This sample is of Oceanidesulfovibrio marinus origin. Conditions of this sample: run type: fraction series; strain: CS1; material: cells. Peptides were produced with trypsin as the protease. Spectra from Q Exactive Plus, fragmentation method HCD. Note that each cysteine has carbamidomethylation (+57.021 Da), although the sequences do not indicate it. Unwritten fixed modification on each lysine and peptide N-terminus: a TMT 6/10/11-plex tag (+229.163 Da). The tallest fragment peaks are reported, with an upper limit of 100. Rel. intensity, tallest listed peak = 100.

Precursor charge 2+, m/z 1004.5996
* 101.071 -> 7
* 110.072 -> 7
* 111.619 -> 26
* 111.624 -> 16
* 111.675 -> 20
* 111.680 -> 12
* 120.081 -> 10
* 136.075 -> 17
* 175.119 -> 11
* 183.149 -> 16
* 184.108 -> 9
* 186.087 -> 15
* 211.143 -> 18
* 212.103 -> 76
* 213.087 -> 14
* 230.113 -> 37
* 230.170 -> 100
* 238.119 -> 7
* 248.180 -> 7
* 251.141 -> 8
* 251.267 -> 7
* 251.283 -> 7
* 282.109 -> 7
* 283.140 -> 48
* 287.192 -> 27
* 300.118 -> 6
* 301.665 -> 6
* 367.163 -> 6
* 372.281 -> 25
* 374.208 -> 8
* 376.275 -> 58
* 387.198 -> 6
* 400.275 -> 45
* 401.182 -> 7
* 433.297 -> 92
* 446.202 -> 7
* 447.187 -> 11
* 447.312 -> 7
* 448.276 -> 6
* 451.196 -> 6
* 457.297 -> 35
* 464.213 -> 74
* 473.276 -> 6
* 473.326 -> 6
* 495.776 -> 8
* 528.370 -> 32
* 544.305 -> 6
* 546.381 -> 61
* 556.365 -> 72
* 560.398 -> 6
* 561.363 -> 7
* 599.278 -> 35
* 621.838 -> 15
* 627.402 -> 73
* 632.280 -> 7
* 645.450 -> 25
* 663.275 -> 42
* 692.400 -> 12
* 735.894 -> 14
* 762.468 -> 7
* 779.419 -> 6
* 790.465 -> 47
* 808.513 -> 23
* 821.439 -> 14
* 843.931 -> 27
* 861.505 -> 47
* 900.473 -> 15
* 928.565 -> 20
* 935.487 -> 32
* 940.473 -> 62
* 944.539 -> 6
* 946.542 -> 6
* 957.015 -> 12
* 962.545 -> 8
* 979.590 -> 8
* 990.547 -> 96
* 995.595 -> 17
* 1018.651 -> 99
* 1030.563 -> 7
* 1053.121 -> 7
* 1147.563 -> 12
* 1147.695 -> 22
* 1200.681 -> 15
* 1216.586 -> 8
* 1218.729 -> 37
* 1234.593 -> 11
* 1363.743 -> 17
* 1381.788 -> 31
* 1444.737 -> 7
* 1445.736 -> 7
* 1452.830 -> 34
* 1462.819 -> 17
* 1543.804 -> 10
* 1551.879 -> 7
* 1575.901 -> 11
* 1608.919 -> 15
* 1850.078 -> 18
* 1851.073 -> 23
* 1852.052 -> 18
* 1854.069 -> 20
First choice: GIGVAYAEPLYVLGK [99%]
Molecular formula: C90[13C]8H156N18[15N]2O24
Theoretical neutral mass: 2007.1810 Da
Cleavages seen: 13 of 14
Protein: tRNA-specific 2-thiouridylase MnmA (mnmA, A0ABX6NMF9)
Position in protein: 285-299
Species: Oceanidesulfovibrio marinus
Precursor neutral mass: 2007.185 Da
Order not shown by the fragments: P9-L10
Assignments: whole tag at 230.170; y7 at 1018.651; b8 at 990.547; y2 at 433.297; b5 at 627.402; b4 at 556.365; y3 at 546.381; y1 at 376.275; b7 at 861.505; b6 at 790.465; b2 at 400.275; y9 at 1218.729; b3 at 457.297; y11 at 1452.830; y3-H2O at 528.370; y10 at 1381.788; b1 at 287.192; y4 at 645.450; a2 at 372.281; y5 at 808.513; y8 at 1147.695; PL internal at 211.143; Y immonium at 136.075; parent-H2O²⁺ at 995.595; b12 at 1462.819; b11 at 1363.743; PL-CO internal at 183.149; b10 at 1200.681; y13 at 1608.919; b13 at 1575.901; a8 at 962.545; PLY internal at 374.208; a6 at 762.468; PLYV internal at 473.276